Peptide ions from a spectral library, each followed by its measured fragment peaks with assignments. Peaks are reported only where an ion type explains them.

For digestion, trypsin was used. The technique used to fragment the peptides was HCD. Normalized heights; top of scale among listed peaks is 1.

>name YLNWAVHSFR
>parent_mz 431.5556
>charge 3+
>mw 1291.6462
m/z (Th),rel. int.,label
110.072,0.08,imm(H)
120.081,0.11,imm(F)
136.076,1.00,imm(Y)
159.092,0.14,imm(W)
175.120,0.10,y1
207.114,0.10,int(SF-CO)
225.099,0.02,int(HS)
228.135,0.04,int(LN)
235.108,0.04,int(SF)
249.161,0.22,a2
258.124,0.02,int(WA)
273.136,0.14,int(NW-CO)
273.644,0.07,y4++
277.156,0.02,b2
301.130,0.08,int(NW)
322.189,0.02,y2
323.179,0.02,y5++
358.697,0.04,y6++
372.167,0.05,int(NWA)
409.222,0.10,y3
443.227,0.07,y7-NH3++
451.738,0.04,y7++
529.260,0.02,y4-NH3
546.281,0.20,y4
645.348,0.16,y5
716.386,0.28,y6
902.467,0.05,y7
ID confidence: 0.99

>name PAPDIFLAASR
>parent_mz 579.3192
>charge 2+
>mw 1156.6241
m/z (Th),rel. int.,label
112.087,0.02,imm(R-NH3)
120.081,0.18,imm(F)
141.103,0.95,a2
158.094,0.04,y1-NH3
169.098,0.54,b2
175.120,0.13,y1
185.093,0.20,int(PD-CO)
185.129,0.03,int(LA)
201.124,0.09,int(DI-CO)
213.088,0.88,int(PD)
229.119,0.04,int(DI)
233.166,0.04,int(IF-CO)
245.126,0.04,y2-NH3
261.159,0.06,int(IF)
262.153,0.05,y2
284.126,0.09,int(APD)
316.163,0.03,y3-NH3
326.172,0.37,int(PDI)
333.190,0.12,y3
381.180,0.05,b4
404.226,0.36,y4
473.241,0.10,int(PDIF)
495.275,0.20,y9++
517.311,0.51,y5
586.327,0.04,int(PDIFL)
646.370,0.03,y6-H2O
664.380,0.87,y6
777.465,0.60,y7
892.492,0.59,y8
971.532,0.02,y9-H2O
972.521,0.02,y9-NH3
989.545,1.00,y9
1060.578,0.18,y10
ID confidence: 0.99

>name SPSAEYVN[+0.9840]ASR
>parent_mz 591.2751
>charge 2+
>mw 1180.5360
m/z (Th),rel. int.,label
112.087,0.17,imm(R-NH3)
136.076,0.46,imm(Y)
157.097,0.39,a2
158.092,0.13,y1-NH3
175.120,1.00,y1
185.093,0.29,b2
254.116,0.13,b3-H2O
333.188,0.26,y3
448.217,0.12,y4
547.282,0.18,y5
710.351,0.34,y6
839.394,0.30,y7
910.430,0.26,y8
997.464,0.43,y9
ID confidence: 0.99

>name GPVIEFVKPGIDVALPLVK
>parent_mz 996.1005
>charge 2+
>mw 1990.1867
m/z (Th),rel. int.,label
120.081,0.08,imm(F)
127.087,0.13,a2
129.103,0.37,y1-H2O
130.087,0.07,y1-NH3
147.113,0.17,y1
155.082,0.34,b2
169.134,0.11,int(PV-CO)
183.150,0.20,int(LP-CO)
197.129,0.06,int(PV)
211.145,0.39,int(LP)
226.156,0.18,a3
228.171,0.09,y2-H2O
243.135,0.09,int(IE)
246.182,0.28,y2
254.151,0.54,b3
277.120,0.06,int(EF)
286.141,0.06,int(GID)
310.214,0.23,int(PVI)
339.241,0.19,a4
367.235,0.15,b4
383.194,0.24,int(PGID)
390.205,0.12,int(IEF)
399.226,0.06,int(IDVA)
456.320,1.00,y4
468.283,0.09,a5
482.263,0.08,int(PGIDV)
496.278,0.21,b5
553.301,0.16,int(PGIDVA)
569.407,0.11,y5
615.355,0.15,a6
640.445,0.09,y6
643.347,0.27,b6
714.420,0.12,a7
739.510,0.08,y7
742.415,0.27,b7
870.515,0.07,b8
1024.636,0.08,y10
1103.687,0.07,y11-H2O
1121.697,0.84,y11
1249.793,0.30,y12
1252.714,0.06,b12
1348.871,0.13,y13
1422.808,0.12,b14
1495.938,0.12,y14
1535.890,0.24,b15
1624.982,0.11,y15
ID confidence: 0.99